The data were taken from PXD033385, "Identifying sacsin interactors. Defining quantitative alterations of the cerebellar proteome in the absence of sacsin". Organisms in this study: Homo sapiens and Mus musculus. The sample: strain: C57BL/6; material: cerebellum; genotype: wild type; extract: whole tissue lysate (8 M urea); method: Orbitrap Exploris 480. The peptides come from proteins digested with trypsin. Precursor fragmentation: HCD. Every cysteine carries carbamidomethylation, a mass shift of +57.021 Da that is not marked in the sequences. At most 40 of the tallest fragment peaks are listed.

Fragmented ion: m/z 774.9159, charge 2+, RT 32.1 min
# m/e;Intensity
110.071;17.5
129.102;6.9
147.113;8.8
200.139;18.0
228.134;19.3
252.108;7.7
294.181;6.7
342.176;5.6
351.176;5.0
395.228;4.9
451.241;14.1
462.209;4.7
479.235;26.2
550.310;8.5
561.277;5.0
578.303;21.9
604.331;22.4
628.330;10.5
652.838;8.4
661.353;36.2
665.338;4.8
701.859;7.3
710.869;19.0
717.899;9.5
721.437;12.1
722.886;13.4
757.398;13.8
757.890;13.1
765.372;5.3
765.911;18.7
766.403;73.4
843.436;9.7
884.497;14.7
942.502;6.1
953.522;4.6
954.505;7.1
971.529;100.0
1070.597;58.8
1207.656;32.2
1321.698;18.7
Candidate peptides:
1) NLNHVSYGRLTFK	0.99
Modified residues: none | Chemical formula: C70H109N21O19 | Precursor mass error: -2.3 ppm | Share of listed intensity explained: 89% | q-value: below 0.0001 | Stretches of unproven order: G8-L10
Peak assignments:
* 110.071 = H immonium
* 129.102 = y1-H2O
* 147.113 = y1
* 200.139 = a2
* 228.134 = b2
* 252.108 = internal-NH
* 294.181 = y2
* 342.176 = b3
* 351.176 = internal-NHV
* 395.228 = y3
* 451.241 = a4
* 462.209 = b4-NH3
* 479.235 = b4
* 550.310 = a5
* 561.277 = b5-NH3
* 578.303 = b5
* 604.331 = y10^2+
* 628.330 = b11^2+
* 652.838 = y11-NH3^2+
* 661.353 = y11^2+
* 665.338 = b6
* 701.859 = b12^2+
* 717.899 = y12^2+
* 721.437 = y6
* 765.911 = precursor-H2O^2+
* 766.403 = precursor-NH3^2+
* 884.497 = y7
* 953.522 = y8-H2O
* 954.505 = y8-NH3
* 971.529 = y8
* 1070.597 = y9
* 1207.656 = y10
* 1321.698 = y11